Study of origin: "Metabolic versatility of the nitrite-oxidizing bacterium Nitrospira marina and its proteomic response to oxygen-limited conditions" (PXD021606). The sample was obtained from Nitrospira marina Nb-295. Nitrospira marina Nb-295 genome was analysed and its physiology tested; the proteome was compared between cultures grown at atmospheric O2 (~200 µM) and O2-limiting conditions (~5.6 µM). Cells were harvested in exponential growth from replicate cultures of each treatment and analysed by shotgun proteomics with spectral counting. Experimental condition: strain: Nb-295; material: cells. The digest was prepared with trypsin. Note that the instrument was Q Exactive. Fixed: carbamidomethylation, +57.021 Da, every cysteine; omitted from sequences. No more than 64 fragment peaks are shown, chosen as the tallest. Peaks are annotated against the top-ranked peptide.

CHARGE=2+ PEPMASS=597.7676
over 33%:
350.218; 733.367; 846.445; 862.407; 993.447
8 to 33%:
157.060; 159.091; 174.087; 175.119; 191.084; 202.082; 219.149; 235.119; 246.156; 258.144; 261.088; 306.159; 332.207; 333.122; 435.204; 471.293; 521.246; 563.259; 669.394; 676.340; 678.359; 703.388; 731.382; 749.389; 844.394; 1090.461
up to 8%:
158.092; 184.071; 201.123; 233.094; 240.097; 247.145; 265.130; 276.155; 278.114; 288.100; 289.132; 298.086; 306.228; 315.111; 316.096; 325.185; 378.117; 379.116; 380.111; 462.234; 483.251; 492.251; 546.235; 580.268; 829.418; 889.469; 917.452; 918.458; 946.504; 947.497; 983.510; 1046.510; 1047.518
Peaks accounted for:
| m/z | ion |
|---|---|
| 175.119 | y1 +R |
| 306.159 | y2 +M |
| 435.204 | y3 +E |
| 563.259 | y4 +Q |
| 676.340 | y5 +L |
| 733.367 | y6 +G |
| 862.407 | y7 +E |
| 993.447 | y8 +M |
| 202.082 | b2 +NS |
| 333.122 | b3 +M |
| 158.092 | y1-NH3 |
| 289.132 | y2-NH3 |
| 546.235 | y4-NH3 |
| 844.394 | y7-H2O |
| 184.071 | b2-H2O |
| 315.111 | b3-H2O |
| 316.096 | b3-NH3 |
| 174.087 | a2 |
| 233.094 | int(ME-CO) |
| 261.088 | int(ME) |
ID: NSMEGLQEMR
How sure: near certain
Could also be: -
Modified residues: none
Formula: C46H79N15O18S2
Monoisotopic mass: 1193.5169 Da
Matched intensity: 43%
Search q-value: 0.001
Neutral mass: 1193.521 Da
Order not shown by the fragments: N1-S2